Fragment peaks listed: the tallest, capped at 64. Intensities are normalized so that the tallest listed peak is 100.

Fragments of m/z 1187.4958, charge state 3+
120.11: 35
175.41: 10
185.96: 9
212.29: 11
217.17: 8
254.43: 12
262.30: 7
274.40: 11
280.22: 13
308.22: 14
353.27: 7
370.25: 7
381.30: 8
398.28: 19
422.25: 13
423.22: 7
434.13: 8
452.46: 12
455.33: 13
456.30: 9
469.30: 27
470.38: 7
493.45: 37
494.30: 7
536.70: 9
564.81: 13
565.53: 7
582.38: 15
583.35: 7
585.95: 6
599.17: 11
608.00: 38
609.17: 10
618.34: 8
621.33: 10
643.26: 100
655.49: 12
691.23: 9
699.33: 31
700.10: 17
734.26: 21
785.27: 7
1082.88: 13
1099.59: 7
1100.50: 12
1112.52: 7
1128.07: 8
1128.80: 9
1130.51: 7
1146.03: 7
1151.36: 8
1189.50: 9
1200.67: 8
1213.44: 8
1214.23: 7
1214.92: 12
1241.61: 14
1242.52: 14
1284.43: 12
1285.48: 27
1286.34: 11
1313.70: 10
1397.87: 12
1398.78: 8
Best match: [-17.0265]-QTFTGHESDINAIC[+57.0215]FFPNGEAIC[+57.0215]TGSDDASC[+57.0215]R
Assignment confidence: strong
Molecular formula: C148H218N42O55S3 | Calculated mass: 3559.4715 Da | Precursor mass error: -1.7 ppm | Intensity explained: 42% | Bond coverage: 11 of 31
Annotated peaks:
175.41 → y1
422.25 → y3
493.45 → y4
434.13 → y8++
564.81 → y10++
1241.61 → y11
621.33 → y11++
1082.88 → y19++
655.49 → b6
1099.59 → b10
1213.44 → b11
1284.43 → b12
643.26 → b12++
1397.87 → b13
699.33 → b13++
120.11 → imm(F)
494.30 → y4 isotope
1242.52 → y11 isotope
1398.78 → b13 isotope

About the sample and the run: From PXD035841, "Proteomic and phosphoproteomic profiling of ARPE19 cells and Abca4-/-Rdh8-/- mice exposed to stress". Species listed for the study: Homo sapiens and Mus musculus. The sample: genotype: Abca4-/-Rdh8-/- double knockout; material: retina. Proteins were subjected to digestion with trypsin. These are HCD spectra acquired on Orbitrap Fusion Lumos. MS2 resolution: low (0.5 m/z tolerance).